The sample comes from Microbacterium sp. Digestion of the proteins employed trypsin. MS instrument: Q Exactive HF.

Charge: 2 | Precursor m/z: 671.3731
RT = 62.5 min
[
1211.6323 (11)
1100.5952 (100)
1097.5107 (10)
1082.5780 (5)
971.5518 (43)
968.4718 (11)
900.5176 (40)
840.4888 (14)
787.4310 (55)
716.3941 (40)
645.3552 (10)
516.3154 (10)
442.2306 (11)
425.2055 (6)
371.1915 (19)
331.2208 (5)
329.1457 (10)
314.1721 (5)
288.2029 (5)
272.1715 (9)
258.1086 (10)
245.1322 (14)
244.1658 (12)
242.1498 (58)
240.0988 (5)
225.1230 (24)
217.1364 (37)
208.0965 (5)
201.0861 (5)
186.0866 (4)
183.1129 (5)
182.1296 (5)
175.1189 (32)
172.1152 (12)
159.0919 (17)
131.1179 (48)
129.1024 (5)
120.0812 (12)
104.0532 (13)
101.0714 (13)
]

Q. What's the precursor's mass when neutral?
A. From (m/z − 1.00728) × 2 we get 1340.732 Da.

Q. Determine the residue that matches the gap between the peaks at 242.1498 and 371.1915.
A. Observed difference: 129.0417. Matching residue: glutamate (E). Residue mass: 129.0426.

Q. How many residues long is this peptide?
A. 12 residues in total.

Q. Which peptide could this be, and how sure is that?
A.
* IQEALAAELVER | 0.99

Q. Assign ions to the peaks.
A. 1100.5952 -> y10; 242.1498 -> b2; 787.4310 -> y7; 971.5518 -> y9; 716.3941 -> y6; 900.5176 -> y8; 175.1189 -> y1; 225.1230 -> b2-NH3; 371.1915 -> b3; 101.0714 -> immonium Q; 442.2306 -> b4; 1211.6323 -> y11-NH3; 645.3552 -> y5; 516.3154 -> y4; 258.1086 -> int. QE; 329.1457 -> int. QEA; 425.2055 -> b4-NH3; 201.0861 -> int. EA; 314.1721 -> int. EAL; 1082.5780 -> y10-H2O; 240.0988 -> int. QE-H2O

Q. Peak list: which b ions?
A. b2, b3 and b4.

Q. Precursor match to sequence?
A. That is an error of +1.2 ppm, since the calculated m/z is 671.3723.